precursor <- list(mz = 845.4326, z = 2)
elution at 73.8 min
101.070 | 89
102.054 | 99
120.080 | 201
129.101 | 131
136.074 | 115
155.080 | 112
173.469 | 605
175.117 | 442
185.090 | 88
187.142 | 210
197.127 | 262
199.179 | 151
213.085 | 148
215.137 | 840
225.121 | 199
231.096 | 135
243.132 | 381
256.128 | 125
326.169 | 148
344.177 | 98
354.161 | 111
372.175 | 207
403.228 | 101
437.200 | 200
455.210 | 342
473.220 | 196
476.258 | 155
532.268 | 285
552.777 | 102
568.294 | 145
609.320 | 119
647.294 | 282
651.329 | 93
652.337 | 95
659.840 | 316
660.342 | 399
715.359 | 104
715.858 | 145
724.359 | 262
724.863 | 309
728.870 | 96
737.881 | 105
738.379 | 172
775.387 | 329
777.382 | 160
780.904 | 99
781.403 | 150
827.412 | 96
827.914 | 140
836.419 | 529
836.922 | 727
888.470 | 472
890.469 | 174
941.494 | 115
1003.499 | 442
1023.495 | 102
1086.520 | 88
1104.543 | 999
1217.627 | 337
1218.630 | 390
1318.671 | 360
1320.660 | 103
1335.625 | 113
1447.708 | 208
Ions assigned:
y1: 175.12
y3: 403.23
y4: 532.27
y5: 647.29
y6: 775.39
y7: 888.47
y8: 1003.50
y9: 1104.54
y9^2+: 552.78
y10: 1217.63
y10^2+: 609.32
y11: 1318.67
y11^2+: 659.84
y12: 1447.71
y12^2+: 724.36
y13^2+: 780.90
b2: 243.13
b3: 372.18
b4: 473.22
y11-NH3^2+: 651.33
y12-H2O^2+: 715.36
b2-H2O: 225.12
b3-H2O: 354.16
b4-H2O: 455.21
b5-H2O: 568.29
a1: 102.05
a2: 215.14
a3: 344.18
prec-H2O^2+: 836.42
ET-H2O internal: 213.09
ET internal: 231.10
y11^2+ isotope: 660.34
y12-H2O^2+ isotope: 715.86
y12^2+ isotope: 724.86
y13^2+ isotope: 781.40
prec-H2O^2+ isotope: 836.92
y10 isotope: 1218.63
Sequences that fit:
* ELETLTDLKDELDR: high
Theoretical neutral mass: 1688.8469 Da | Cleavages seen: 12 of 13 | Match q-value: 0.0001 | Neutral mass: 1688.851 Da | Order not fixed by the main ion series: L12-D13

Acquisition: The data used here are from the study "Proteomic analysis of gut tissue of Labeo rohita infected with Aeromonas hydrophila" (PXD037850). The sample was taken from Labeo rohita. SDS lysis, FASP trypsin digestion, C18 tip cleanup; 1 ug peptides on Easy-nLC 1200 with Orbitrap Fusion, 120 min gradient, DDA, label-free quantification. Sample details: material: intestine tissue; treatment: vehicle (PBS injection); time: 48 hours post infection. The enzyme used for digestion was trypsin. Instrument: Orbitrap Fusion (fragmentation by HCD).